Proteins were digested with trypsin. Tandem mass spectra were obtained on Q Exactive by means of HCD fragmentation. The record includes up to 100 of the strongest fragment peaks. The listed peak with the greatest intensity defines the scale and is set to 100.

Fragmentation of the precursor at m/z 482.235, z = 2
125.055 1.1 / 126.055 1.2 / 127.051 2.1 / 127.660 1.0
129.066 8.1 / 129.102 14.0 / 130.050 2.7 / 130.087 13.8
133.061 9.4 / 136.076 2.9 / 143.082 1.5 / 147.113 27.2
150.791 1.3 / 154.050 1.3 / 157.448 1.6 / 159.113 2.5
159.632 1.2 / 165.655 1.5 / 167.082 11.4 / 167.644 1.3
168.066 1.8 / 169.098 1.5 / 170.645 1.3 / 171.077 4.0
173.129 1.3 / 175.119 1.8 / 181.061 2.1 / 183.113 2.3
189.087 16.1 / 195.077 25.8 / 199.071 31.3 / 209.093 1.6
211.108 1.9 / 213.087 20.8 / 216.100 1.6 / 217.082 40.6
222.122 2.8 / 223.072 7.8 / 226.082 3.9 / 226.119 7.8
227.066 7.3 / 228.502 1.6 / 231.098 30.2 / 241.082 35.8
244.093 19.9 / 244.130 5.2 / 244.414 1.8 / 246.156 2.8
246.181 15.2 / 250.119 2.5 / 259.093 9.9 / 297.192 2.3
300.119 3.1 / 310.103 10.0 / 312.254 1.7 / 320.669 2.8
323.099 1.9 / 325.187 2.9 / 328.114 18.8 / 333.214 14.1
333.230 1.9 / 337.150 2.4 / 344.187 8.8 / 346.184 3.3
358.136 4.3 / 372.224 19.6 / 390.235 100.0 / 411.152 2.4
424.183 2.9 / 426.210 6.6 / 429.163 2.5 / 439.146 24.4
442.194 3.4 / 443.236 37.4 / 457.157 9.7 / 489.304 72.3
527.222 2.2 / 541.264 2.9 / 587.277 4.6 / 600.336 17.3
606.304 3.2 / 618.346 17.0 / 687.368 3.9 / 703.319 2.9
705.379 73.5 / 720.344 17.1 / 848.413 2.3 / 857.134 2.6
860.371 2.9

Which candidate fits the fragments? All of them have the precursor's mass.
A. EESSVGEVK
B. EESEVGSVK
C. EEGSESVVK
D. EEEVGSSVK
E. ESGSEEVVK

Best fit: B

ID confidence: very strong
Fragment assignments:
y1-18 129.102
y1-17 130.087
y1 147.113
internal ES-28 189.087
internal ES-18 199.071
internal ES 217.082
internal VGS-18 226.119
a2 231.098
b2-18 241.082
internal VGS 244.130
y2 246.181
b2 259.093
b3-18 328.114
y3 333.214
y7-18^2 344.187
y4-18 372.224
y4 390.235
b4-18 457.157
y5 489.304
y6-18 600.336
y6 618.346
y7-18 687.368
y7 705.379